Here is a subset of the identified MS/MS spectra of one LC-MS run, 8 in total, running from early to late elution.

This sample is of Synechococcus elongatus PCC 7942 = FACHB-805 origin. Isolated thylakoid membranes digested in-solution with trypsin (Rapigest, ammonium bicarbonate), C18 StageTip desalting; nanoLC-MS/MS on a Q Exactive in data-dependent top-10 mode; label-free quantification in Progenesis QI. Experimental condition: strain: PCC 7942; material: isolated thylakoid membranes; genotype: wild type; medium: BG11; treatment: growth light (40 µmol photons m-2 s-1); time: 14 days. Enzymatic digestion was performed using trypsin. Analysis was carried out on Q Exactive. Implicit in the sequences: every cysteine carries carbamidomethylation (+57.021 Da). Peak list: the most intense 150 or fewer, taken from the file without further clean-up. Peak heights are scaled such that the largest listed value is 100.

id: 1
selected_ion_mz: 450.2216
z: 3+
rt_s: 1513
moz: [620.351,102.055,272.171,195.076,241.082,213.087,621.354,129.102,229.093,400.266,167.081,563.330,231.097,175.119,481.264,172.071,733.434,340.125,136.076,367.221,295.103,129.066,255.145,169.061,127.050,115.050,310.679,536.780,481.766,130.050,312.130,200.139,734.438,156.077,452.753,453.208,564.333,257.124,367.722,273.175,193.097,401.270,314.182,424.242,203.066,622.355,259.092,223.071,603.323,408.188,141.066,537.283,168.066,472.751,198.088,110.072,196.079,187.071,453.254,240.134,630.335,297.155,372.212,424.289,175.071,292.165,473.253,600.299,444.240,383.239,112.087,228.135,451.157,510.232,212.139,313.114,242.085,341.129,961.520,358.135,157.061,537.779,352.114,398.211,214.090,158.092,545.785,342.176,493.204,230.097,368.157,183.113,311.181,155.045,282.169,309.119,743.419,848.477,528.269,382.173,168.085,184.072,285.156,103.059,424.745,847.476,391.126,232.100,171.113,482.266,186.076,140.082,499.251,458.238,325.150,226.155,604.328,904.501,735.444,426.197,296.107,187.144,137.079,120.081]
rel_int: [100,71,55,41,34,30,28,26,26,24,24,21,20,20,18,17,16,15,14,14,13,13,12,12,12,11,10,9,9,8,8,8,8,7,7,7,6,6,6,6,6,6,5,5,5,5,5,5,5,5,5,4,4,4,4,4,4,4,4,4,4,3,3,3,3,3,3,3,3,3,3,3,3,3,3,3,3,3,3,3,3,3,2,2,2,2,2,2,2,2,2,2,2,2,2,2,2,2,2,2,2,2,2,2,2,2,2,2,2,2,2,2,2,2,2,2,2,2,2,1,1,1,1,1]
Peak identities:
  175.12 y1
  272.17 y2
  400.27 y3
  563.33 y4
  282.17 y4²⁺
  620.35 y5
  310.68 y5²⁺
  733.43 y6
  367.22 y6²⁺
  847.48 y7
  424.24 y7²⁺
  904.50 y8
  452.75 y8²⁺
  961.52 y9
  481.26 y9²⁺
  545.79 y10²⁺
  259.09 b2
  158.09 y1-NH3
  255.15 y2-NH3
  383.24 y3-NH3
  603.32 y5-NH3
  444.24 y8-NH3²⁺
  472.75 y9-NH3²⁺
  536.78 y10-H2O²⁺
  241.08 b2-H2O
  102.06 a1
  231.10 a2
  115.05 internal GG
  169.06 internal EG-H2O
  171.11 internal LG
  172.07 internal GN
  187.07 internal EG
  200.14 internal NL-CO
  226.16 internal KP
  228.14 internal NL
  229.09 internal GGN
  285.16 internal GNL
  292.17 internal YK
  342.18 internal GGNL
  358.14 internal EGGN
  112.09 R-NH3 immonium
  136.08 Y immonium
  103.06 a1+i
  137.08 Y immonium+i
  230.10 internal GGN+i
  232.10 a2+i
  242.09 b2-H2O+i
  273.18 y2+i
  311.18 y5²⁺+i
  367.72 y6²⁺+i
  401.27 y3+i
  424.75 y7²⁺+i
  453.25 y8²⁺+i
  473.25 y9-NH3²⁺+i
  481.77 y9²⁺+i
  482.27 y9²⁺+2i
  537.28 y10-H2O²⁺+i
  537.78 y10-H2O²⁺+2i
  564.33 y4+i
  604.33 y5-NH3+i
  621.35 y5+i
  622.36 y5+2i
  734.44 y6+i
  735.44 y6+2i
  848.48 y7+i
First choice: EEEGGNLGYKPR (confidence 0.99)
Formula: C57H89N17O21; Calculated monoisotopic mass: 1347.6419 Da; Error: +0.8 ppm; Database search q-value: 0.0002

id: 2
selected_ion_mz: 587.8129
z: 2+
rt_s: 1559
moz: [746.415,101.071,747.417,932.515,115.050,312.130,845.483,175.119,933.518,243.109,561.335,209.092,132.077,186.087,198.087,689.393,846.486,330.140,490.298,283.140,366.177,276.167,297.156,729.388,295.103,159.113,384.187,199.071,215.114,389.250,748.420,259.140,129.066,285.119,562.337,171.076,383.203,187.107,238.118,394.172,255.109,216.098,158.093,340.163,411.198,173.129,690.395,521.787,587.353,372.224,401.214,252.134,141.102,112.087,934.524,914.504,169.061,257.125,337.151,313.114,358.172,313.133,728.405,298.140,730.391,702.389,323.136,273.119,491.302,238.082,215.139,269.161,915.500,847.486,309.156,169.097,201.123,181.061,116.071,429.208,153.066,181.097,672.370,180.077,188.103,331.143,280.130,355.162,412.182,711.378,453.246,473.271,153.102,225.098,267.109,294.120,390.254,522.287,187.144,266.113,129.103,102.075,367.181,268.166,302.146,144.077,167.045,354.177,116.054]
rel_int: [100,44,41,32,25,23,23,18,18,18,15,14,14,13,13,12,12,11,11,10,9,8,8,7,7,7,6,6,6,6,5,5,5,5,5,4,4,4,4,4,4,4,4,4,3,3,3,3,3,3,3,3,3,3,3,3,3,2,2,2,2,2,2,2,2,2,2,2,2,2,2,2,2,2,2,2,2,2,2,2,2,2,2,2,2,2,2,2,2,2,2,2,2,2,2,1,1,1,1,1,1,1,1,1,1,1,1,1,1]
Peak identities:
  175.12 y1
  276.17 y2
  389.25 y3
  490.30 y4
  561.34 y5
  689.39 y6
  746.42 y7
  845.48 y8
  932.52 y9
  115.05 b2
  243.11 b3
  330.14 b4
  429.21 b5
  158.09 y1-NH3
  259.14 y2-NH3
  372.22 y3-NH3
  473.27 y4-NH3
  672.37 y6-NH3
  728.41 y7-H2O
  729.39 y7-NH3
  914.50 y9-H2O
  521.79 y10-H2O²⁺
  225.10 b3-H2O
  312.13 b4-H2O
  313.11 b4-NH3
  411.20 b5-H2O
  412.18 b5-NH3
  215.11 a3
  302.15 a4
  401.21 a5
  159.11 internal SV-CO
  169.10 internal SV-H2O
  186.09 internal GQ
  187.11 internal SV
  187.14 internal TL-CO
  188.10 internal QS-CO
  198.09 internal QS-H2O
  215.14 internal TL
  216.10 internal QS
  255.11 internal GQS-H2O
  257.13 internal GQA
  273.12 internal GQS
  358.17 internal GQAT
  101.07 Q immonium
  112.09 R-NH3 immonium
  102.08 Q immonium+i
  116.05 b2+i
  313.13 b4-H2O+i
  331.14 b4+i
  390.25 y3+i
  491.30 y4+i
  522.29 y10-H2O²⁺+i
  562.34 y5+i
  690.40 y6+i
  730.39 y7-NH3+i
  747.42 y7+i
  748.42 y7+2i
  846.49 y8+i
  847.49 y8+2i
  915.50 y9-H2O+i
  933.52 y9+i
  934.52 y9+2i
First choice: GGQSVGQATLTR (confidence 0.99)
Formula: C47H83N17O18; Calculated monoisotopic mass: 1173.6102 Da; Error: +0.9 ppm; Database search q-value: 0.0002; Protein: Cytochrome b6 (petB, Q54711); Species: Synechococcus elongatus

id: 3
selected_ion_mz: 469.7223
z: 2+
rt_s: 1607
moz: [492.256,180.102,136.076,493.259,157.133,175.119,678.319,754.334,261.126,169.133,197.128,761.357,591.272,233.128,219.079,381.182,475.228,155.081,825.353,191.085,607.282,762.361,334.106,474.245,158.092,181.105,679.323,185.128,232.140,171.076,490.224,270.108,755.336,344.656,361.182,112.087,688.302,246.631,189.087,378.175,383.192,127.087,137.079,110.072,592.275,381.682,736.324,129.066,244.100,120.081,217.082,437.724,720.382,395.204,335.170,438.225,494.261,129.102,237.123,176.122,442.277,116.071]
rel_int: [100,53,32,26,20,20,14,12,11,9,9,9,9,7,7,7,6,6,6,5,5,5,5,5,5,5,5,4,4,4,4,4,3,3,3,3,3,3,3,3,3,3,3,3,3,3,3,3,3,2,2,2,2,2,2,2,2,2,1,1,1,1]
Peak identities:
  175.12 y1
  232.14 y2
  395.20 y3
  492.26 y4
  246.63 y4²⁺
  607.28 y5
  678.32 y6
  825.35 y7
  261.13 b2
  158.09 y1-NH3
  378.18 y3-NH3
  474.25 y4-H2O
  475.23 y4-NH3
  761.36 y7-CH4SO
  197.13 b2-CH4SO
  383.19 b4-CH4SO
  233.13 a2
  437.72 parent-CH4SO²⁺
  191.09 internal M[Oxidation]A-CO
  219.08 internal M[Oxidation]A
  334.11 internal M[Oxidation]AD
  112.09 R-NH3 immonium
  136.08 Y immonium
  137.08 Y immonium+i
  176.12 y1+i
  438.23 parent-CH4SO²⁺+i
  493.26 y4+i
  494.26 y4+2i
  679.32 y6+i
  762.36 y7-CH4SO+i
First choice: IM[Oxidation]ADPYGR (confidence 0.99)
Formula: C40H63N11O13S; Calculated monoisotopic mass: 937.4328 Da; Error: -2.9 ppm; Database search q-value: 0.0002; Protein: Elongation factor G (fusA, Q31PV4); Species: Synechococcus elongatus

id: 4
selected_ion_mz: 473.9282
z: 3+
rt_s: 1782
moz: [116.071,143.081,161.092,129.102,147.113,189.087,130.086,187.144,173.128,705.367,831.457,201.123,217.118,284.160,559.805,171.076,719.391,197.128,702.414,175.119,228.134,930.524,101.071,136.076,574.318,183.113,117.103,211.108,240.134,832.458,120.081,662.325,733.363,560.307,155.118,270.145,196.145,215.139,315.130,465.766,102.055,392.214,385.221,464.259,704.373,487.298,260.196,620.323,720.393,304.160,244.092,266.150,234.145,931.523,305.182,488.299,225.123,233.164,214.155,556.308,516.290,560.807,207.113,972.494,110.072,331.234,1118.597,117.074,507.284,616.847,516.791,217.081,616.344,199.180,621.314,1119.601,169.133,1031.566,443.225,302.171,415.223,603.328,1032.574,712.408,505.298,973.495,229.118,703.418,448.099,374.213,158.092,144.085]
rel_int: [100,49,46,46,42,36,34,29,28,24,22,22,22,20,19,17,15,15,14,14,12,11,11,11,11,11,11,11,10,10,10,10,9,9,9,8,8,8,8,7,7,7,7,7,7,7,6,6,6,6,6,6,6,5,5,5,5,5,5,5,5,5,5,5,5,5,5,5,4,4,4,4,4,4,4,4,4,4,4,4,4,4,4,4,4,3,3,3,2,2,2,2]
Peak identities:
  147.11 y1
  260.20 y2
  331.23 y3
  574.32 y5
  702.41 y6
  831.46 y7
  930.52 y8
  465.77 y8²⁺
  1031.57 y9
  516.29 y9²⁺
  1118.60 y10
  559.81 y10²⁺
  616.34 y11²⁺
  189.09 b2
  302.17 b3
  129.10 y1-H2O
  130.09 y1-NH3
  556.31 y5-H2O
  507.28 y9-H2O²⁺
  171.08 b2-H2O
  284.16 b3-H2O
  161.09 a2
  315.13 internal NEA
  443.23 internal KNEA
  102.06 E immonium
  516.79 y9²⁺+i
  560.31 y10²⁺+i
  560.81 y10²⁺+2i
  616.85 y11²⁺+i
  703.42 y6+i
  832.46 y7+i
  931.52 y8+i
  1032.57 y9+i
  1119.60 y10+i
First choice: STLSTVEKNEAIK (confidence 0.99)
Formula: C60H106N16O23; Calculated monoisotopic mass: 1418.7617 Da; Error: +0.8 ppm; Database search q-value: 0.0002; Protein: Phycobiliprotein ApcE (apcE, P28035); Species: Synechococcus sp.

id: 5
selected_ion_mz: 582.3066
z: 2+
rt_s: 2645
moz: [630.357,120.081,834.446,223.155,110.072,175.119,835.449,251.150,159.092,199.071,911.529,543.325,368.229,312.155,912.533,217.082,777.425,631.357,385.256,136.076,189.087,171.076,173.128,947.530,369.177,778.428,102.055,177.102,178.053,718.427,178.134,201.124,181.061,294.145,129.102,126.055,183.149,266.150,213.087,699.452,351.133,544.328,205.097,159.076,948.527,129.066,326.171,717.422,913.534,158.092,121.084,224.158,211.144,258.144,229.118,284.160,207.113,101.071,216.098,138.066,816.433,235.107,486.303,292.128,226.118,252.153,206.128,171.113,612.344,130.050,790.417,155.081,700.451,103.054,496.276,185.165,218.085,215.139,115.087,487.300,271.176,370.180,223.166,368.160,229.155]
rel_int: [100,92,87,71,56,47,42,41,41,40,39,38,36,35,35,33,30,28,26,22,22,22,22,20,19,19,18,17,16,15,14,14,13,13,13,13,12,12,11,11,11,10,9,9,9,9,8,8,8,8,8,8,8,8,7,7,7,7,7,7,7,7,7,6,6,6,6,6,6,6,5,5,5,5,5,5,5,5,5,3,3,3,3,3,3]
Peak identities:
  175.12 y1
  385.26 y3
  486.30 y4
  543.33 y5
  630.36 y6
  777.43 y7
  834.45 y8
  947.53 y9
  217.08 b2
  158.09 y1-NH3
  271.18 y2-NH3
  368.23 y3-NH3
  612.34 y6-H2O
  816.43 y8-H2O
  199.07 b2-H2O
  312.16 b3-H2O
  369.18 b4-H2O
  102.06 a1
  189.09 a2
  159.08 internal GT
  171.11 internal LG
  173.13 internal SL-CO
  177.10 internal GF-CO
  183.15 internal PI-CO
  201.12 internal SL
  205.10 internal GF
  207.11 internal FS-CO
  211.14 internal PI
  235.11 internal FS
  258.14 internal SLG
  292.13 internal GFS
  120.08 F immonium
  121.08 F immonium+i
  218.09 b2+i
  370.18 b4-H2O+i
  544.33 y5+i
  631.36 y6+i
  778.43 y7+i
  835.45 y8+i
  948.53 y9+i
First choice: ESLGFSGTPIR (confidence 0.99)
Formula: C51H82N14O17; Calculated monoisotopic mass: 1162.5982 Da; Error: +0.4 ppm; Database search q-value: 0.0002

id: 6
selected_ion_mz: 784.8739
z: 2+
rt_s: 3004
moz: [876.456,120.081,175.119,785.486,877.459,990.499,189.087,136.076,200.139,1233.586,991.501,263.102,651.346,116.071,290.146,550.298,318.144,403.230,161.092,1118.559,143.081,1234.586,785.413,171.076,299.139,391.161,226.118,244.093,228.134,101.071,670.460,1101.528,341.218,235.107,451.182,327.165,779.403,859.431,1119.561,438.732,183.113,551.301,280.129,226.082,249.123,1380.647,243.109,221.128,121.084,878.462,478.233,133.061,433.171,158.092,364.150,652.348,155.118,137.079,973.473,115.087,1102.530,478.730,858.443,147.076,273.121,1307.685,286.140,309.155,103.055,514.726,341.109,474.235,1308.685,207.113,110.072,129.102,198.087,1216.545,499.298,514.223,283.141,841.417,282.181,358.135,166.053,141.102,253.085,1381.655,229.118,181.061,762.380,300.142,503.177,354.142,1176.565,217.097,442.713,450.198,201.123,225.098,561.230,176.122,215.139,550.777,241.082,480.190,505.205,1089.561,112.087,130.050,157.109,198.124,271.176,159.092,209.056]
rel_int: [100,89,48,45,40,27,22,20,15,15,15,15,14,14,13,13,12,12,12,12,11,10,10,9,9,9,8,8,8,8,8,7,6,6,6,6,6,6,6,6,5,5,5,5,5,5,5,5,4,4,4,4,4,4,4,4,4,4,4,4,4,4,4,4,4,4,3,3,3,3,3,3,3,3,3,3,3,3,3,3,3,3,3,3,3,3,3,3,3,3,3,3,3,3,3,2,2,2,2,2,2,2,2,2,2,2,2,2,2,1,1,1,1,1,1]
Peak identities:
  175.12 y1
  290.15 y2
  403.23 y3
  550.30 y4
  651.35 y5
  779.40 y6
  876.46 y7
  438.73 y7²⁺
  990.50 y8
  1118.56 y9
  1233.59 y10
  1380.65 y11
  189.09 b2
  451.18 b4
  157.11 y1-H2O
  158.09 y1-NH3
  273.12 y2-NH3
  762.38 y6-NH3
  858.44 y7-H2O
  859.43 y7-NH3
  973.47 y8-NH3
  1101.53 y9-NH3
  550.78 y9-H2O²⁺
  171.08 b2-H2O
  318.14 b3-H2O
  433.17 b4-H2O
  561.23 b5-H2O
  161.09 a2
  198.12 internal PQ-CO
  201.12 internal LD-CO
  221.13 internal TF-CO
  226.12 internal PQ
  229.12 internal LD
  235.11 internal FD-CO
  243.11 internal QN
  244.09 internal DQ
  249.12 internal TF
  263.10 internal FD
  309.16 internal PQT-H2O
  327.17 internal PQT
  358.14 internal DQN
  364.15 internal TFD
  391.16 internal FDQ
  474.24 internal PQTF
  505.21 internal FDQN
  101.07 Q immonium
  112.09 R-NH3 immonium
  120.08 F immonium
  121.08 F immonium+i
  176.12 y1+i
  551.30 y4+i
  652.35 y5+i
  877.46 y7+i
  878.46 y7+2i
  991.50 y8+i
  1102.53 y9-NH3+i
  1119.56 y9+i
  1234.59 y10+i
  1381.66 y11+i
First choice: STFDQNPQTFLDR (confidence 0.99)
Formula: C68H101N19O24; Calculated monoisotopic mass: 1567.7267 Da; Error: +4.2 ppm; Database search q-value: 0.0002; Protein: Mg-protoporphyrin IX chelatase (Synpcc7942_0583, Q31QQ4); Species: Synechococcus elongatus

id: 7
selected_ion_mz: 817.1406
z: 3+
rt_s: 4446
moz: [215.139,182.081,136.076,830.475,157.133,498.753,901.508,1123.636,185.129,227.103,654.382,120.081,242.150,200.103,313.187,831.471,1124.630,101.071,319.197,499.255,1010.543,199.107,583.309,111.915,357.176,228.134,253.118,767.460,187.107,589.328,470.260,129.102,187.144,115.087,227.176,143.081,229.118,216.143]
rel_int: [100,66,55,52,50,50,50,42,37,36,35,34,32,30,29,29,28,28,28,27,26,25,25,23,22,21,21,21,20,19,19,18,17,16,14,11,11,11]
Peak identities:
  319.20 y3
  589.33 y6
  830.48 y9
  901.51 y10
  185.13 b2
  242.15 b3
  357.18 b4
  470.26 b5
  1010.54 b10
  1123.64 b11
  654.38 b13²⁺
  129.10 y1-H2O
  157.13 a2
  200.10 internal AGA
  228.13 internal GVA
  313.19 internal PSK
  101.07 Q immonium
  831.47 y9+i
  1124.63 b11+i
First choice: AIGDLPSKEVLIAQIAGAINGVATK (confidence 0.90)
Formula: C109H189N29O34; Calculated monoisotopic mass: 2448.3952 Da; Error: +2.0 ppm; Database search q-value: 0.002; Protein: Large ribosomal subunit protein uL10 (rplJ, Q31QK5); Species: Synechococcus elongatus

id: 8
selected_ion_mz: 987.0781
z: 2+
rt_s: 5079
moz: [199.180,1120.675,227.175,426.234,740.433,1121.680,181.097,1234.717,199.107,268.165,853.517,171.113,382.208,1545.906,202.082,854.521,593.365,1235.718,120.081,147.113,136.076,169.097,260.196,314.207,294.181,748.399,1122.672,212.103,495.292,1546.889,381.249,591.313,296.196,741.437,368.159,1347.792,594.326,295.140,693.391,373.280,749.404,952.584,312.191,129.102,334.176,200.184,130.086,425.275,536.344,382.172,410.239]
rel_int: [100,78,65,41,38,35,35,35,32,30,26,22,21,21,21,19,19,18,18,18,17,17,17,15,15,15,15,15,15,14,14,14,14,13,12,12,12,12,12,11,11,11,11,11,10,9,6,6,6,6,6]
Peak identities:
  147.11 y1
  260.20 y2
  373.28 y3
  536.34 y4
  593.37 y5
  740.43 y6
  853.52 y7
  952.58 y8
  1120.68 y10
  1234.72 y11
  1347.79 y12
  1545.91 y14
  227.18 b2
  314.21 b3
  129.10 y1-H2O
  130.09 y1-NH3
  296.20 b3-H2O
  410.24 b4-H2O
  199.18 a2
  169.10 internal PA
  171.11 internal AV
  181.10 internal PT-H2O
  199.11 internal PT
  202.08 internal SN
  212.10 internal NP
  268.17 internal PAV
  294.18 internal PTL-H2O
  312.19 internal PTL
  334.18 internal GYL
  368.16 internal FGY
  381.25 internal PAVI
  382.21 internal NPAV
  426.23 internal NPTL
  594.33 internal PTLNPA
  120.08 F immonium
  136.08 Y immonium
  200.18 a2+i
  741.44 y6+i
  854.52 y7+i
  1121.68 y10+i
  1235.72 y11+i
First choice: IISNPTLNPAVIFGYLLK (confidence 0.99)
Formula: C95H153N21O24; Calculated monoisotopic mass: 1972.1397 Da; Error: +1.0 ppm; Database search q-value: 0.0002